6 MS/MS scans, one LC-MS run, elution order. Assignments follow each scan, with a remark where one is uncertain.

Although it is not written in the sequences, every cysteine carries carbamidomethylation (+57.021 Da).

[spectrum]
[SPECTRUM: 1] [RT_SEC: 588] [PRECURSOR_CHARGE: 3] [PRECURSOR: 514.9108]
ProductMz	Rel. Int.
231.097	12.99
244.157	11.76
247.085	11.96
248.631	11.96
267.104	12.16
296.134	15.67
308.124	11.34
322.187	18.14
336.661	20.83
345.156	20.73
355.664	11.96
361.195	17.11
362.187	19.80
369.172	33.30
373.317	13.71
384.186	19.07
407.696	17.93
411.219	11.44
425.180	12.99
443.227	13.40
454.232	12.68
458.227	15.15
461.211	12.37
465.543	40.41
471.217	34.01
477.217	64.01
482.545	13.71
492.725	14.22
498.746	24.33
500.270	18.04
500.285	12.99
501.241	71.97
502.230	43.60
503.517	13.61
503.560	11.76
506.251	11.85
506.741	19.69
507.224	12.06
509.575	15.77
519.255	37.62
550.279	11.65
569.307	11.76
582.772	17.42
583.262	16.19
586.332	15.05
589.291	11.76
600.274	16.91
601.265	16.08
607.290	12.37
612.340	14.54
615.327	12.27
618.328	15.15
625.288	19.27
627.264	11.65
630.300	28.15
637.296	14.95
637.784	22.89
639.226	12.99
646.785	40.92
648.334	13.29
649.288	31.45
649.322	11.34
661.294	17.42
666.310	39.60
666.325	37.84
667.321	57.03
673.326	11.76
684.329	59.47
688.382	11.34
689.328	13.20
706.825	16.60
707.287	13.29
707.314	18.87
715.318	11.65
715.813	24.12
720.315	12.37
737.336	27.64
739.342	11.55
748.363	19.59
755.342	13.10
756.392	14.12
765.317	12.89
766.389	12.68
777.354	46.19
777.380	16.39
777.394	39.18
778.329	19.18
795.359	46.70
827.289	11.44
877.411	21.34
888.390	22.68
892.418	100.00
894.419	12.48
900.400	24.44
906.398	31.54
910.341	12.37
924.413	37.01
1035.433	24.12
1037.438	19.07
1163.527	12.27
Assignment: IHE[-18.0106]KEEEFENTR
Estimated probability: 45%
Runners-up: IHEKE[-18.0106]EEFENTR, probability 25%; IHEKEE[-18.0106]EFENTR, probability 15%; anything else, probability 15%
The site of the modification is ambiguous.
Measured neutral mass: 1541.711 Da
Labelled peaks (first sequence):
362.187 b3
477.217 y11^3+
501.241 y4-H2O
502.230 y4-NH3
519.255 y4
582.772 y9-NH3^2+
625.288 b10-H2O^2+
637.784 y10-H2O^2+
646.785 y10^2+
649.288 y5-NH3
666.325 y5
706.825 y11-NH3^2+
715.318 y11^2+
748.363 b6
777.354 y6-H2O
778.329 y6-NH3
795.359 y6
877.411 b7
906.398 y7-H2O
924.413 y7
1035.433 y8-H2O
1163.527 y9-H2O

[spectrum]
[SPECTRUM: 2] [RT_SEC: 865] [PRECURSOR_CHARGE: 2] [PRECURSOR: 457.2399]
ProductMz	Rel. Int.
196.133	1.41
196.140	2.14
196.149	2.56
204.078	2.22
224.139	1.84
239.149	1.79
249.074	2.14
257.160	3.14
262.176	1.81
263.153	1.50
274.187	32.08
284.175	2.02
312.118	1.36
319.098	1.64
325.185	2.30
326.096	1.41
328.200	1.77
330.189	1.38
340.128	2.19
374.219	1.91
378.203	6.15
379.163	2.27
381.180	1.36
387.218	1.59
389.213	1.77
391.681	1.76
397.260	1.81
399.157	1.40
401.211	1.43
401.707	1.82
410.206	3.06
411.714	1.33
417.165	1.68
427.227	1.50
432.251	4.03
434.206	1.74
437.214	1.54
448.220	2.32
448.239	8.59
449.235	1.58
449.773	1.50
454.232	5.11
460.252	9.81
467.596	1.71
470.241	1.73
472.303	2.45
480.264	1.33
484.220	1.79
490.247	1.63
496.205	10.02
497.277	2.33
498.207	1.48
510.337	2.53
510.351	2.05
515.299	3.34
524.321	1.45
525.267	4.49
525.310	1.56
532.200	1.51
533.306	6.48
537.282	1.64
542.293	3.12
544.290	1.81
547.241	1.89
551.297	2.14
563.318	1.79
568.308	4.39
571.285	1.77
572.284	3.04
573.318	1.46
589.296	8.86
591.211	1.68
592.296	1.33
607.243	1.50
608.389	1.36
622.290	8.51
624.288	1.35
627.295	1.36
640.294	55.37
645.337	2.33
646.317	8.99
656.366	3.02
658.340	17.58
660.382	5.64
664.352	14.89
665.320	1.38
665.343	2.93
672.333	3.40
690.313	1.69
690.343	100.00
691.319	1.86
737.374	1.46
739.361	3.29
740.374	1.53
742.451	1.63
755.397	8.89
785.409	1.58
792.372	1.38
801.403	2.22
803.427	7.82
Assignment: no confident match
Measured neutral mass: 912.465 Da

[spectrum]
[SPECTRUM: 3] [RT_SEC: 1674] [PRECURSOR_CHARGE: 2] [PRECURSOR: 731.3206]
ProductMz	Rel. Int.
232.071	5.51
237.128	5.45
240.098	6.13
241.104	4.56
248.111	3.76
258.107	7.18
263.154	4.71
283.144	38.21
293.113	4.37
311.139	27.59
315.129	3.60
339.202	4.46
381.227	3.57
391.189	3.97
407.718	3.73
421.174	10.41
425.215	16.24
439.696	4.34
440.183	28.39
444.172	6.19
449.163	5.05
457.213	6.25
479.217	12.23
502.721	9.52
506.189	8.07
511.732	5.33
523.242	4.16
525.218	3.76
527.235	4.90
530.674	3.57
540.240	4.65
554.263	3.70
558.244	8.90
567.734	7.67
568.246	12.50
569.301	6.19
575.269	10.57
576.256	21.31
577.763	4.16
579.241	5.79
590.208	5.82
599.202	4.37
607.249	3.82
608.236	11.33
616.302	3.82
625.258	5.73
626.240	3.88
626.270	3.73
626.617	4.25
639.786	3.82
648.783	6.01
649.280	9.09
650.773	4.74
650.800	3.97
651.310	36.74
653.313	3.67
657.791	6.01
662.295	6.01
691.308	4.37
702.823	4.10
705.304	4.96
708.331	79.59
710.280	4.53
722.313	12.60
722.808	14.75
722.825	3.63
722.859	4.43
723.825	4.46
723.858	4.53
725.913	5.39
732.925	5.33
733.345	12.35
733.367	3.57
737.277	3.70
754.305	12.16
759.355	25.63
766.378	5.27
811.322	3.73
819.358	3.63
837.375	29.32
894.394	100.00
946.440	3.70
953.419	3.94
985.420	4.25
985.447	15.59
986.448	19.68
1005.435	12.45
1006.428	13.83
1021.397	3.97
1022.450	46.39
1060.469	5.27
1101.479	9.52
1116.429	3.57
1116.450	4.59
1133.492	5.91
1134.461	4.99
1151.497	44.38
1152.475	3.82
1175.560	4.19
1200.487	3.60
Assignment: no reliable match
Measured neutral mass: 1460.627 Da

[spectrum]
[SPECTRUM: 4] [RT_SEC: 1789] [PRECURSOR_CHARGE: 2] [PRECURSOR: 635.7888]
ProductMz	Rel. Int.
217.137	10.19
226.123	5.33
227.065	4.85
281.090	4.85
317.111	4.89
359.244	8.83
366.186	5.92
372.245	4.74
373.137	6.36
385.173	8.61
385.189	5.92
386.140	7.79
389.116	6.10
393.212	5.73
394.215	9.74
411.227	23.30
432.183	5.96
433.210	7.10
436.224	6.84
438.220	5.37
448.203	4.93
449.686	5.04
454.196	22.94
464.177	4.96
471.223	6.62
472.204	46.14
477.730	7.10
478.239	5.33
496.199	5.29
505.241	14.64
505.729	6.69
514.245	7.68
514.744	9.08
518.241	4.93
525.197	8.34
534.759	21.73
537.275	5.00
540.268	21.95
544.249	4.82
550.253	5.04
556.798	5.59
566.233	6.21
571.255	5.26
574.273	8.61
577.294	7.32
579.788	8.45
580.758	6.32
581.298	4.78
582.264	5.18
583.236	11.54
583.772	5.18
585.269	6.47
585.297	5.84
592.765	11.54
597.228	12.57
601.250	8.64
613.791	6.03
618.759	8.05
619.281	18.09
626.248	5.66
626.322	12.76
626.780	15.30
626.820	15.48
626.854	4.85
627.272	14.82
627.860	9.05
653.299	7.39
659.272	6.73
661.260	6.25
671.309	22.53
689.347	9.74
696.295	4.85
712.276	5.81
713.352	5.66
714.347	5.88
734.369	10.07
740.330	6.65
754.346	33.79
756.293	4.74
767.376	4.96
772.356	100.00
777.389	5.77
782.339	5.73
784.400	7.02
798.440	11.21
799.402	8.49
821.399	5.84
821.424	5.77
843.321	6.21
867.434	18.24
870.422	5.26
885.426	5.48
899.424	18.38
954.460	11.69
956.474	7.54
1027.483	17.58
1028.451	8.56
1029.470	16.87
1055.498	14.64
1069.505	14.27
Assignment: SDNSIT[-18.0106]MEYTK
Estimated probability: 45%
Runners-up: SDNS[-18.0106]ITMEYTK, probability 35%; anything else, probability 20%
The site of the modification is ambiguous.
Measured neutral mass: 1269.563 Da
Labelled peaks (first sequence):
317.111 b3
393.212 y3-H2O
411.227 y3
477.730 y8^2+
534.759 y9^2+
540.268 y4
583.236 b6-NH3
626.780 precursor-H2O^2+
627.272 precursor-NH3^2+
653.299 y5-H2O
671.309 y5
754.346 y6
843.321 b8-NH3
867.434 y7
954.460 y8

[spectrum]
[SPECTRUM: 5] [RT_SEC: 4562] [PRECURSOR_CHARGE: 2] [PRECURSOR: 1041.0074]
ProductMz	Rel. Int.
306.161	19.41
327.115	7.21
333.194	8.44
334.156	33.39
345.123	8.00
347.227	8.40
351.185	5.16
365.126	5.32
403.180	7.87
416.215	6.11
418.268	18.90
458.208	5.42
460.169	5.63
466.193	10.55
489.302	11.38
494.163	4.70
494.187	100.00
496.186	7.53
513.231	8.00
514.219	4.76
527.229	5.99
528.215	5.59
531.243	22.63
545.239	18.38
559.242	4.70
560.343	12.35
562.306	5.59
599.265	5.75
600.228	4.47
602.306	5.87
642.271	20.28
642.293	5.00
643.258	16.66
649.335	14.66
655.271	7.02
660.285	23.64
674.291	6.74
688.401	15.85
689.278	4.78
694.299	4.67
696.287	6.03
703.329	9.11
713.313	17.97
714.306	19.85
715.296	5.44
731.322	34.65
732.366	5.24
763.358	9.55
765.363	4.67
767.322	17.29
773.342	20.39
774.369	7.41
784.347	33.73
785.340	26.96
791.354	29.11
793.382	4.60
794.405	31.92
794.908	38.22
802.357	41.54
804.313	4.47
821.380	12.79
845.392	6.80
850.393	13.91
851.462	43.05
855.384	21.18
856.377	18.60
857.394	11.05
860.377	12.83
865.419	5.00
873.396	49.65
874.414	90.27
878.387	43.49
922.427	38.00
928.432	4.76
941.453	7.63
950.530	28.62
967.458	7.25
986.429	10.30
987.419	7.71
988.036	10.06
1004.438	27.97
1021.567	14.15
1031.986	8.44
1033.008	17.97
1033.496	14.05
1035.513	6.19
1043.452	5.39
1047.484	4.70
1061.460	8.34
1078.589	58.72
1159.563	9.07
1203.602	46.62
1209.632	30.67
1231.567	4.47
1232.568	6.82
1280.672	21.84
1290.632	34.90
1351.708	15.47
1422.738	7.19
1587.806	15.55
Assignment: unknown
Measured neutral mass: 2080.000 Da

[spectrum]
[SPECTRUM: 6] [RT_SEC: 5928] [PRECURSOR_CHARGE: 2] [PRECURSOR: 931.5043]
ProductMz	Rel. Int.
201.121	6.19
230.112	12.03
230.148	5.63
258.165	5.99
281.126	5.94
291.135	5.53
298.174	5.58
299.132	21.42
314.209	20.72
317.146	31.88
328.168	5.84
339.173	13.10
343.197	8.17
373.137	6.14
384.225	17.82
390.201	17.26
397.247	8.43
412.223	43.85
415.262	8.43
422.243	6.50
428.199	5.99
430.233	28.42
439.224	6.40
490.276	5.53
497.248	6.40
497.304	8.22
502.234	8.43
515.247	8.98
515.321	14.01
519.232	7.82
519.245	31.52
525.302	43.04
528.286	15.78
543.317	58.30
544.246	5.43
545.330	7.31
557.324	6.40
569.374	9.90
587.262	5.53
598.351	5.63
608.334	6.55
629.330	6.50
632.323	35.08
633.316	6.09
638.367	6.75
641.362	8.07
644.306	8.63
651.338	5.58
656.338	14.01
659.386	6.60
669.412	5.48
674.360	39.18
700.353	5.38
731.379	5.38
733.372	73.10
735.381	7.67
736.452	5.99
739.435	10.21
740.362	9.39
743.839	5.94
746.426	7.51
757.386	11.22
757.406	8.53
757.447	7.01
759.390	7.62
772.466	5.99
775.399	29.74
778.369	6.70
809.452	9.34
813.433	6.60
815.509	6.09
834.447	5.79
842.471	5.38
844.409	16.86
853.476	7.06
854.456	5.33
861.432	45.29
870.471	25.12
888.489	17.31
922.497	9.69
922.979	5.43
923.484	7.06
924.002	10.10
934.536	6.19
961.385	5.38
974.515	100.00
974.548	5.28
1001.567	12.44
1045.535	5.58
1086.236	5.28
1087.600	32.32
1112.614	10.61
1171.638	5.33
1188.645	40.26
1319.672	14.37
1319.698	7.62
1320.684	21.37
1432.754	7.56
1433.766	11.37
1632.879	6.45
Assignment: TQSLLMTILQTIQ[+0.9840]DQK
Estimated probability: 95%
Mods: deamidation on Q13
Measured neutral mass: 1860.994 Da
Labelled peaks:
230.112 b2
299.132 b3-H2O
314.209 internal-SLL
317.146 b3
343.197 internal-LQT
373.137 internal-Q[+0.9840]DQ
390.201 y3
412.223 b4-H2O
430.233 b4
515.321 a5
519.245 y4
525.302 b5-H2O
543.317 b5
632.323 y5
651.338 y11-H2O^2+
656.338 b6-H2O
674.360 b6
733.372 y6
757.386 b7-H2O
775.399 b7
844.409 y7-NH3
861.432 y7
870.471 b8-H2O
888.489 b8
922.497 precursor-H2O^2+
922.979 precursor-NH3^2+
923.484 precursor-NH3^2+ isotope
974.515 y8
1001.567 b9
1087.600 y9
1112.614 b10-NH3
1171.638 y10-NH3
1188.645 y10
1319.698 y11
1432.754 y12
1433.766 y12 isotope
1632.879 y14

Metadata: The sample under study is from Adineta vaga. Sample details: material: whole animal soluble protein extract. Digested with trypsin. Instrument | timsTOF Pro.